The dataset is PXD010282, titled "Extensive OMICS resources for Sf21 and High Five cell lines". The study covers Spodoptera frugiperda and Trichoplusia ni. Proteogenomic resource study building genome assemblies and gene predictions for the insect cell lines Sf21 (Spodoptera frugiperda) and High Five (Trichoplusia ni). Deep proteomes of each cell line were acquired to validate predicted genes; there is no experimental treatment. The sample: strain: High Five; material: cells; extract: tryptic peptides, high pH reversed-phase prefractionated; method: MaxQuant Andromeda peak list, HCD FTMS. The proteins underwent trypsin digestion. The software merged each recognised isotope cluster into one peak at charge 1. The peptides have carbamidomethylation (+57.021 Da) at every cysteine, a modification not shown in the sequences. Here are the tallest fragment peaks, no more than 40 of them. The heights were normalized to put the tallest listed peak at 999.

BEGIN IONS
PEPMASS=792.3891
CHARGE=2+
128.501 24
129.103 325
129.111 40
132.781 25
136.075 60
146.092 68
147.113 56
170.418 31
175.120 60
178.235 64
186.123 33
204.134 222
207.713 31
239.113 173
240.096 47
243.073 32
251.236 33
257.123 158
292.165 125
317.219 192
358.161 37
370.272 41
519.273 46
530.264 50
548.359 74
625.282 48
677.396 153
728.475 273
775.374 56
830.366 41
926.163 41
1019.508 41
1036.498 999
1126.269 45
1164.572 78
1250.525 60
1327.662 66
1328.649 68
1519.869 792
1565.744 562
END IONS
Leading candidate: QQYKPSDFASDLGK - near certain
Chemical formula: C70H106N18O24
Error: +0.6 ppm
Explained intensity: 52%
Bonds covered: 7 of 13
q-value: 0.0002
Protein's organism: Trichoplusia ni
Neutral mass: 1582.764 Da
Peak assignments: 129.10: y1-H2O, 136.08: imm Y, 147.11: y1, 186.12: y2-H2O, 204.13: y2, 239.11: b2-H2O, 240.10: b2-NH3, 257.12: b2, 292.17: internal-YK, 317.22: y3, 519.27: y5, 530.26: b4-H2O, 625.28: b11-H2O(2+), 830.37: b7-NH3, 1036.50: y10, 1164.57: y11, 1250.53: b11-NH3, 1327.66: y12